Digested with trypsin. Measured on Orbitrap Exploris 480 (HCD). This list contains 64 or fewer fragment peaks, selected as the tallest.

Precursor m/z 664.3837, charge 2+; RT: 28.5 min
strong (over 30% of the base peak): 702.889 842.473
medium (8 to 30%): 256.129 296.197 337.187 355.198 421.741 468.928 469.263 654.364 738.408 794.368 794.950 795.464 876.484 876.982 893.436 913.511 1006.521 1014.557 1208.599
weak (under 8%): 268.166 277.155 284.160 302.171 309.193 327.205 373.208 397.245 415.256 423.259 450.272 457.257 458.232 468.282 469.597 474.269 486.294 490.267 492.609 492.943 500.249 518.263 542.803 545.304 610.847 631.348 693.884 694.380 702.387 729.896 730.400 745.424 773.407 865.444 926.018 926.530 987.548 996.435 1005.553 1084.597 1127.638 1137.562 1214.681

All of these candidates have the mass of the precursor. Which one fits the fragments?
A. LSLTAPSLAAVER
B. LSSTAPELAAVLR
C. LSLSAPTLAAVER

A. Matched b and y ion counts: 13 for A, 2 for B and 5 for C.

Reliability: almost certain, 99%
Fragment ions: APS internal at 256.13; SLT-H2O internal at 284.16; b3-H2O at 296.20; SLT internal at 302.17; y7(2+) at 373.21; b4-H2O at 397.25; b4 at 415.26; y8(2+) at 421.74; y9(2+) at 457.26; b5-H2O at 468.28; y4 at 474.27; b5 at 486.29; y5 at 545.30; y7 at 745.42; y8 at 842.47; y9 at 913.51; y10 at 1014.56; y11 at 1127.64; y12 at 1214.68
Apparently also in the isolation window: VLEAEHDVLMAPGTVYIAPSGSHLLVRPEGR (5+), giving b7 at 794.37; b8 at 893.44; b9 at 1006.52; b10 at 1137.56; b11 at 1208.60